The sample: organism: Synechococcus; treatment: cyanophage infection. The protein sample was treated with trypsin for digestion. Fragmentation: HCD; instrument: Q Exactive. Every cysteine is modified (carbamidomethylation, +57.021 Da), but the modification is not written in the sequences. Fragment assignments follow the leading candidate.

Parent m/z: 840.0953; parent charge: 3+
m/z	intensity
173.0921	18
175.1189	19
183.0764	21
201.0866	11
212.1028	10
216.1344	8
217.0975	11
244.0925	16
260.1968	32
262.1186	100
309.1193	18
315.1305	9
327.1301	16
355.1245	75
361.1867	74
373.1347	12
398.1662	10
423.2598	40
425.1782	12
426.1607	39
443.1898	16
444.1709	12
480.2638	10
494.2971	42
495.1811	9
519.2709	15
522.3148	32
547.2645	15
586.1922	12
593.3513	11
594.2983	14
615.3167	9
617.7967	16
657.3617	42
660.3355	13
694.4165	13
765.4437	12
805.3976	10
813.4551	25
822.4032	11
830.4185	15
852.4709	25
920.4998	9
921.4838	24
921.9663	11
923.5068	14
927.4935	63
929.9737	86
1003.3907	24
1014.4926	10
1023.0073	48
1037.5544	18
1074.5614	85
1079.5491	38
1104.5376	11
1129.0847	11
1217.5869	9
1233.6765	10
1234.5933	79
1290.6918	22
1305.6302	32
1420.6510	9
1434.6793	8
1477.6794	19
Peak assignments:
mz,ion
175.12,y1
522.31,y4
593.35,y5
765.44,y7
852.47,y8
923.51,y9
1037.55,y10
1233.68,y12
1290.69,y13
929.97,y18++
1023.01,y20++
1079.55,y21++
1129.08,y22++
262.12,b2
361.19,b3
660.34,b6
1014.49,y20-NH3++
315.13,internal EQG
355.12,internal DEQ-H2O
373.13,internal DEQ
Best candidate: FNVLGEPVDEQGPVNASATAPIHR (confidence 0.99)
Elemental formula: C110H172N32O36
Monoisotopic mass: 2517.2612 Da
Mass error: +1.1 ppm
Matched intensity: 41%
Bonds covered: 13 of 23
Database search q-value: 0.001
Observed mass: 2517.264 Da
Specificity: one end was not made by the enzyme
Order not shown by the fragments: F1-N2, G5-E6, P7-Q11, P13-V14, A18-T19, P21-H23